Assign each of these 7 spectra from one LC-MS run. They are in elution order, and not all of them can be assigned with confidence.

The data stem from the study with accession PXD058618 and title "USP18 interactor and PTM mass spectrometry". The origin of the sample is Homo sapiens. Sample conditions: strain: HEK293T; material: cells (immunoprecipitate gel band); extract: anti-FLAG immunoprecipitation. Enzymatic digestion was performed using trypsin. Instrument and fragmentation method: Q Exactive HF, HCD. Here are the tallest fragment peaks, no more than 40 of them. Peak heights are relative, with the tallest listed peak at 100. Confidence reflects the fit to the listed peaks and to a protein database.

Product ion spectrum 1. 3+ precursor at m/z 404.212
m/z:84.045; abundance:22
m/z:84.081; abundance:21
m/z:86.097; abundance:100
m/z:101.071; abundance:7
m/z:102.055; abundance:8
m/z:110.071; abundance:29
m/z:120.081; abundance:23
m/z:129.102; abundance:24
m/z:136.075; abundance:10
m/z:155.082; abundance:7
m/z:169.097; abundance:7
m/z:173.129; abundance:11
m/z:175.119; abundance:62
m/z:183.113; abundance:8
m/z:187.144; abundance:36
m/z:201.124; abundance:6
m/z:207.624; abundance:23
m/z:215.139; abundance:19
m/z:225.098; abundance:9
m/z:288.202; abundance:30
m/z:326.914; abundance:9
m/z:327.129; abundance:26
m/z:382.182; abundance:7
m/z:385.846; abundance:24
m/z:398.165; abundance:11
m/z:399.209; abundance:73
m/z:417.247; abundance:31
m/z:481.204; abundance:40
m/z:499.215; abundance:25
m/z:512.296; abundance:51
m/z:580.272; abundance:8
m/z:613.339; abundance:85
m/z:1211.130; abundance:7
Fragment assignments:
| m/z | ion |
|---|---|
| 86.10 | Imm-L/I |
| 110.07 | Imm-H |
| 155.08 | b2 |
| 173.13 | int. TV-CO |
| 175.12 | y1 |
| 183.11 | int. TV-H2O |
| 187.14 | int. TI-CO |
| 201.12 | int. TV |
| 215.14 | int. TI |
| 225.10 | int. SH |
| 327.13 | b4 |
| 382.18 | y3-NH3 |
| 398.17 | b5 |
| 399.21 | y3 |
| 481.20 | b6-H2O |
| 499.22 | b6 |
| 512.30 | y4 |
| 580.27 | b7-H2O |
| 613.34 | y5 |
Matches:
1. PGGDATVTISHR (prob. 99%)
Modified residues: none
Calculated mass: 1209.6102 Da
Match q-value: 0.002
Organism: Homo sapiens

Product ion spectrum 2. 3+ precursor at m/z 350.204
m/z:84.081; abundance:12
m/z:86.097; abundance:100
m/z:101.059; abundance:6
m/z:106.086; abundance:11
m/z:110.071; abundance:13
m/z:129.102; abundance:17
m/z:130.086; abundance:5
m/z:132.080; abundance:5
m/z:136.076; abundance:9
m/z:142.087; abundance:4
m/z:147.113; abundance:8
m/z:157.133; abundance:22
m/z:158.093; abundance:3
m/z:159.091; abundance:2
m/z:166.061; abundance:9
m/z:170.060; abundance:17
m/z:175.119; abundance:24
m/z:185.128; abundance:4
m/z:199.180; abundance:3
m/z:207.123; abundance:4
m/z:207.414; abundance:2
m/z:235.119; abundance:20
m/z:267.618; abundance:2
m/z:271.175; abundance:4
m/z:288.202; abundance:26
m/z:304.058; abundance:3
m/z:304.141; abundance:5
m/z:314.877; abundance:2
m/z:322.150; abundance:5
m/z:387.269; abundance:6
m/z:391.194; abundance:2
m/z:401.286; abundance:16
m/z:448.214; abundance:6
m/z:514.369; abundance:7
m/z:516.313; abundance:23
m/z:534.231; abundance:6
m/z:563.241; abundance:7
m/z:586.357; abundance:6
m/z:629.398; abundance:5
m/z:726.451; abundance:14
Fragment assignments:
| m/z | ion |
|---|---|
| 86.10 | Imm-L/I |
| 110.07 | Imm-H |
| 158.09 | y1-NH3 |
| 175.12 | y1 |
| 207.12 | int. PH-CO |
| 235.12 | int. PH |
| 267.62 | b5²⁺ |
| 271.18 | y2-NH3 |
| 288.20 | y2 |
| 304.14 | b3-H2O |
| 322.15 | b3 |
| 401.29 | y3 |
| 514.37 | y4 |
| 534.23 | b5 |
| 629.40 | y5 |
| 726.45 | y6 |
Matches:
1. SPHPDILIR at M+1 (prob. 99%)
Modified residues: none
Calculated mass: 1046.5873 Da
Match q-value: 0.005
Organism: Homo sapiens

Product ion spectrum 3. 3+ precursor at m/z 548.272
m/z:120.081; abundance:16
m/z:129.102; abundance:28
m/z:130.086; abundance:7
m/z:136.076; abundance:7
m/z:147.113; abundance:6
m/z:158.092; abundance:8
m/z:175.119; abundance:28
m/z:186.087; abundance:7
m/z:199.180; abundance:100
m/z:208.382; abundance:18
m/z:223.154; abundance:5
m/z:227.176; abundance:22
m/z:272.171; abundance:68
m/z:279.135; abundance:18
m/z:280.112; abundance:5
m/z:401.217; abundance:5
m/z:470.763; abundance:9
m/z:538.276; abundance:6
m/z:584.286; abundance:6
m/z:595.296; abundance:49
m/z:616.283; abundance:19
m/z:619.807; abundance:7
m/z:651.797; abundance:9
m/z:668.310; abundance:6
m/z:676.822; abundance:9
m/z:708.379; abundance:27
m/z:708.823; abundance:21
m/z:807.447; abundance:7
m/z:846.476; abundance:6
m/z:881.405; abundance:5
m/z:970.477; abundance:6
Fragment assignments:
| m/z | ion |
|---|---|
| 158.09 | y1-NH3 |
| 175.12 | y1 |
| 186.09 | int. NA |
| 199.18 | a2 |
| 227.18 | b2 |
| 272.17 | y2 |
| 401.22 | y3 |
| 538.28 | y4 |
| 584.29 | y10-CH4SO²⁺ |
| 595.30 | y5 |
| 616.28 | y10²⁺ |
| 651.80 | y11²⁺ |
| 676.82 | y12-CH4SO²⁺ |
| 708.38 | y6 |
| 708.82 | y12²⁺ |
| 807.45 | y7 |
| 970.48 | y8 |
Matches:
1. LINANM[Oxidation]M[Dioxidation]VLGHEPR (prob. 90%)
Modified residues: oxidation on M6 and dioxidation on M7
Calculated mass: 1641.7967 Da
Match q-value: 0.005
Organism: Homo sapiens

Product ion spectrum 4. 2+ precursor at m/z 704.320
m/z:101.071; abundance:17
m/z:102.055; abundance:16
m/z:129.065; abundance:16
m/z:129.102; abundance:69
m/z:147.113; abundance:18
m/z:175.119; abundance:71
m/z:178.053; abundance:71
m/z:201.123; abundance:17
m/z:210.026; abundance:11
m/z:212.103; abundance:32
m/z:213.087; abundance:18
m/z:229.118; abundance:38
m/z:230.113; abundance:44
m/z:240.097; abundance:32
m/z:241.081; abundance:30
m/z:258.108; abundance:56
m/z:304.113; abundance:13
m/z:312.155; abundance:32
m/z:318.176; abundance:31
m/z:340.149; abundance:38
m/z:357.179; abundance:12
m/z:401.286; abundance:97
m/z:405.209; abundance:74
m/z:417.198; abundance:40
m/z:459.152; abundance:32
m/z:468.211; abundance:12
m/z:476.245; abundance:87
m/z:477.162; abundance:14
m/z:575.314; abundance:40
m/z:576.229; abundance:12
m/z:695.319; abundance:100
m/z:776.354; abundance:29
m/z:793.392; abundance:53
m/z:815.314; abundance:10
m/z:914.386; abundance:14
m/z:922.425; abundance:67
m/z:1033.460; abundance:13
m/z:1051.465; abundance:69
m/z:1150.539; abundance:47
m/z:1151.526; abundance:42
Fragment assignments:
| m/z | ion |
|---|---|
| 101.07 | a1 |
| 102.06 | Imm-E |
| 129.10 | y1-H2O |
| 147.11 | y1 |
| 201.12 | int. EV-CO |
| 229.12 | int. EV |
| 230.11 | a2 |
| 240.10 | b2-H2O |
| 241.08 | b2-NH3 |
| 258.11 | b2 |
| 318.18 | y3 |
| 340.15 | b3-NH3 |
| 357.18 | b3 |
| 405.21 | y4 |
| 459.15 | int. EEW[Dioxidation]-H2O |
| 468.21 | b4-H2O |
| 476.25 | y5 |
| 477.16 | int. EEW[Dioxidation] |
| 575.31 | y6 |
| 576.23 | int. VEEW[Dioxidation] |
| 695.32 | precursor-H2O²⁺ |
| 776.35 | y7-NH3 |
| 815.31 | b6-H2O |
| 914.39 | b7-H2O |
| 922.43 | y8 |
| 1033.46 | y9-H2O |
| 1051.47 | y9 |
| 1150.54 | y10 |
Matches:
1. QEVEEW[Dioxidation]VASGNK (prob. 90%)
Modified residues: dioxidation on W6
Calculated mass: 1406.6314 Da
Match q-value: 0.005
Organism: Homo sapiens

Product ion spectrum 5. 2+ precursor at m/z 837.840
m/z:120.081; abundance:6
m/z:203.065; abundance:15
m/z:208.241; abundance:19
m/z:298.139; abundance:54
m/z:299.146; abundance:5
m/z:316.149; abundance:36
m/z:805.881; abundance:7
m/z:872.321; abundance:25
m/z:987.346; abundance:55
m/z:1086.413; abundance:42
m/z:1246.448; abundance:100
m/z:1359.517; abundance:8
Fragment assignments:
| m/z | ion |
|---|---|
| 203.07 | b2 |
| 298.14 | b3-H2O |
| 316.15 | b3 |
| 872.32 | y7 |
| 987.35 | y8 |
| 1086.41 | y9 |
| 1246.45 | y10 |
| 1359.52 | y11 |
Matches:
1. DSLIC[Carbamidomethyl]VDC[Carbamidomethyl]AM[Dioxidation]ESSR (prob. 35%)

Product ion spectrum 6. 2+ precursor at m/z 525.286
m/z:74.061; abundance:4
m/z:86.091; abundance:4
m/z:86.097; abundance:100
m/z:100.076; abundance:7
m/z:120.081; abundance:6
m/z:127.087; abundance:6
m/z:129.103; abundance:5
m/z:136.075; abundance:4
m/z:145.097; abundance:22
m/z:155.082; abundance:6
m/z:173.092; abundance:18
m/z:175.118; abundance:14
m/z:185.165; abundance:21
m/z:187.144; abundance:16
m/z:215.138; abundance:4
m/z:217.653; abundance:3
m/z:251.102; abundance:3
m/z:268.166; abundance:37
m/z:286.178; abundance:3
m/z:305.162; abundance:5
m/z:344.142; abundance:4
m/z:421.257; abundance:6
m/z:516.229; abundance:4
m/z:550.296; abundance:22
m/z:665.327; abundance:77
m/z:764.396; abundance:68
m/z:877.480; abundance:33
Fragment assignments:
| m/z | ion |
|---|---|
| 74.06 | Imm-T |
| 86.10 | Imm-L/I |
| 120.08 | Imm-F |
| 145.10 | a2 |
| 155.08 | b2-H2O |
| 173.09 | b2 |
| 175.12 | y1 |
| 187.14 | int. TL-CO |
| 215.14 | int. TL |
| 268.17 | b3-H2O |
| 286.18 | b3 |
| 305.16 | y2-NH3 |
| 421.26 | y3 |
| 550.30 | y4 |
| 665.33 | y5 |
| 764.40 | y6 |
| 877.48 | y7 |
Matches:
1. ATLVDEVFR (prob. 99%)
Modified residues: none
Calculated mass: 1048.5553 Da
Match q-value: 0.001
Organism: Homo sapiens

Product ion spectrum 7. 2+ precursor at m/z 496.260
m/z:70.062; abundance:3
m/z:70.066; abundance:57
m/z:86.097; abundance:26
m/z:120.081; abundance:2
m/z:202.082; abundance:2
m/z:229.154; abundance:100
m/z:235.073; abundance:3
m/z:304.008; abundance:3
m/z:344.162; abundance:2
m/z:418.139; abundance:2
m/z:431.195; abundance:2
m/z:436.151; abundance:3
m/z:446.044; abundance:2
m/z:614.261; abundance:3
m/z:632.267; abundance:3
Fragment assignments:
| m/z | ion |
|---|---|
| 70.07 | Imm-P |
| 86.10 | Imm-L/I |
| 202.08 | b2 |
| 229.15 | y2 |
| 235.07 | int. SM[Oxidation] |
| 418.14 | b4-H2O |
| 436.15 | b4 |
| 632.27 | b6-H2O |
Matches:
1. NSSM[Oxidation]LTLPL (prob. 65%)